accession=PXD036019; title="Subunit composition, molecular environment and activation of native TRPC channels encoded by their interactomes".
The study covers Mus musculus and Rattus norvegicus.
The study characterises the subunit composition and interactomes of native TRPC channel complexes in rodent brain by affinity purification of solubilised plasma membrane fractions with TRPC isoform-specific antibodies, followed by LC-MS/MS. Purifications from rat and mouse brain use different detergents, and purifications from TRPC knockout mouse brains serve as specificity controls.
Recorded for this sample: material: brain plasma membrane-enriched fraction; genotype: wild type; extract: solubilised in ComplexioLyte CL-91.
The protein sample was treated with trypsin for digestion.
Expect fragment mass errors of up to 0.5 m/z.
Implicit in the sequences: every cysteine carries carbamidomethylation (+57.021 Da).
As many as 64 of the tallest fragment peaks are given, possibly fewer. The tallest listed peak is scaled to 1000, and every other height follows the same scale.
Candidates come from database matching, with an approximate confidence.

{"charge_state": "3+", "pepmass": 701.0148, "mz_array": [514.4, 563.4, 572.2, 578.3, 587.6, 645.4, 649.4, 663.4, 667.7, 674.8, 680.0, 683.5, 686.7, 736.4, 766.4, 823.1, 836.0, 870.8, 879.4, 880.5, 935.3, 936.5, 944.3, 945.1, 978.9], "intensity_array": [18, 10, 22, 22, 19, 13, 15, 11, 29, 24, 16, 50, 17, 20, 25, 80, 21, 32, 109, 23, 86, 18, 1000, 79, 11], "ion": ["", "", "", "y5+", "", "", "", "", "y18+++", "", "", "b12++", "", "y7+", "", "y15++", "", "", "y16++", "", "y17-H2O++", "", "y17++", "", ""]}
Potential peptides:
* TIELNSTVTDKYSAESSQK (very strong, 99%)
Mods: none; Error: +0.1 ppm; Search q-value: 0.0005; Protein match: Protein piccolo (Pclo, Q9QYX7); Position in protein: 1604-1622; Order taken from the database: N5-Y12, S13-A14, E15-K19